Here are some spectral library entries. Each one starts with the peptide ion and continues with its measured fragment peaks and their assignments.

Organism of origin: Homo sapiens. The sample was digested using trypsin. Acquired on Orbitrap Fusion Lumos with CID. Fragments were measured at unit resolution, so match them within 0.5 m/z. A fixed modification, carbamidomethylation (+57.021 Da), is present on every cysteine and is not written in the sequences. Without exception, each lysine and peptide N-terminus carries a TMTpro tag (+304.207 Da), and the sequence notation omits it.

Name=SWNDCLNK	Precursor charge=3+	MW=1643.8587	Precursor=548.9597
m/z|I(rel)|ion
283.45|124|y_2^2
339.83|158|y_3^2
388.43|102|
404.36|81|b_4^2
411.57|36|
412.90|133|
419.78|67|y_4^2
435.01|29|
439.06|38|
450.34|41|
451.57|495|y_1
461.37|27|
468.98|29|
472.21|32|
473.74|34|
475.63|98|
477.42|70|y_5^2
483.41|173|
484.29|402|b_5^2
484.99|49|
486.39|74|
492.61|34|
495.32|999|
496.06|93|
509.83|30|
512.89|137|
518.44|38|
519.98|24|
526.76|85|
527.37|38|
528.90|25|
531.77|213|b_6-18^2
532.94|73|
533.87|49|
534.54|56|y_6^2
537.49|313|
538.56|32|
539.40|28|
540.77|819|b_6^2
541.60|140|
543.15|458|precursor-18^3
543.96|36|
564.39|58|
565.39|922|y_2
566.44|124|y_2+i
589.35|97|
597.12|28|
598.05|304|b_7^2
606.96|37|
661.50|88|y_3-17
677.22|37|
678.45|150|y_3
679.38|42|y_3+i
692.51|71|b_3
731.85|28|
807.50|62|b_4
876.32|61|
936.53|31|
940.63|28|
941.55|26|
942.51|36|
967.38|185|b_5
968.47|25|b_5+i
1080.53|64|b_6
ID confidence: high, 99%

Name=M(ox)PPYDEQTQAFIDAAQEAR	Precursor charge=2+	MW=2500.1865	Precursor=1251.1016
m/z|I(rel)|ion
388.33|31|
452.35|60|b_1
473.20|11|
645.36|117|y_6
646.34|16|
760.37|28|y_7
860.38|27|
873.48|23|y_8
924.44|70|b_5
1016.82|11|
1020.56|32|y_9
1025.69|209|y_18^2
1053.36|12|
1091.38|20|
1181.44|12|
1209.94|14|
1210.54|25|
1211.16|13|
1219.32|999|
1221.16|22|
1242.30|25|precursor-18^2
1320.91|18|
1405.68|22|
1448.87|12|
1481.63|14|b_10
1577.75|109|y_14
1578.74|41|y_14+i
1628.86|17|b_11
1677.86|13|
1692.71|15|
1741.77|21|b_12
1792.82|34|
1856.89|86|b_13
1858.10|19|
1952.65|10|
ID confidence: high, 99%

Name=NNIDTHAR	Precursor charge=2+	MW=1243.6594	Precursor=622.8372
m/z|I(rel)|ion
230.25|17|
232.31|66|
383.27|21|y_3
419.39|42|b_1
440.46|27|
466.41|15|
467.31|15|
484.33|999|y_4
485.36|84|y_4+i
486.35|43|
500.28|34|
500.89|18|
533.35|29|b_2
535.95|66|
544.75|25|
550.93|15|
569.45|29|
573.44|15|
577.45|43|
578.85|25|
580.53|21|
582.21|33|
583.01|22|
583.91|52|
586.55|89|
587.80|141|
590.02|14|
591.04|63|
592.93|183|
595.84|173|
598.75|74|
599.60|64|
600.91|76|
601.89|44|
605.02|458|
607.07|25|
607.89|15|
609.41|35|
610.88|100|
614.23|771|precursor-18^2
615.18|36|
617.19|37|
646.56|29|b_3
712.33|17|
744.29|26|
761.40|962|b_4
762.42|79|b_4+i
826.36|46|y_7
862.41|33|b_5
940.39|14|
999.34|14|
1012.53|20|
1013.52|18|
1015.48|38|
1070.67|104|b_7
1072.34|19|
1083.44|74|
1084.47|161|
1085.56|93|
1086.48|58|
1087.42|84|
1088.43|186|
1089.51|168|
1090.62|159|
ID confidence: high, 99%

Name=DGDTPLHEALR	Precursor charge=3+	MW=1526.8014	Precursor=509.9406
m/z|I(rel)|ion
175.11|25|y_1
272.33|366|
273.32|184|
313.32|60|
359.18|27|y_3
361.31|21|
369.91|29|
410.07|24|
418.62|174|y_7^2
420.23|63|b_1
447.04|24|
451.28|46|
453.59|24|
469.05|999|y_8^2
470.02|62|
474.77|69|
475.49|27|
477.81|23|
479.42|40|
481.24|23|
483.77|59|
485.29|42|
488.36|89|y_4
489.12|96|
489.88|60|
492.16|22|
493.12|42|
494.17|32|
494.97|123|
495.74|74|
497.90|38|
498.63|33|
499.99|29|
501.37|118|
503.31|36|
504.16|314|precursor-18^3
520.70|22|
524.84|21|
539.04|27|
549.15|21|
552.53|24|
555.21|50|
556.19|22|
585.42|57|
592.31|479|b_3
593.38|95|b_3+i
600.32|29|
604.34|36|
625.48|98|y_5
626.52|35|y_5+i
664.34|45|
665.25|26|
675.25|22|
677.62|22|
685.00|112|
686.01|41|
686.99|57|
687.99|55|
693.31|100|b_4
694.39|34|b_4+i
747.36|244|
748.36|531|
749.08|28|
845.34|30|
ID confidence: high, 99%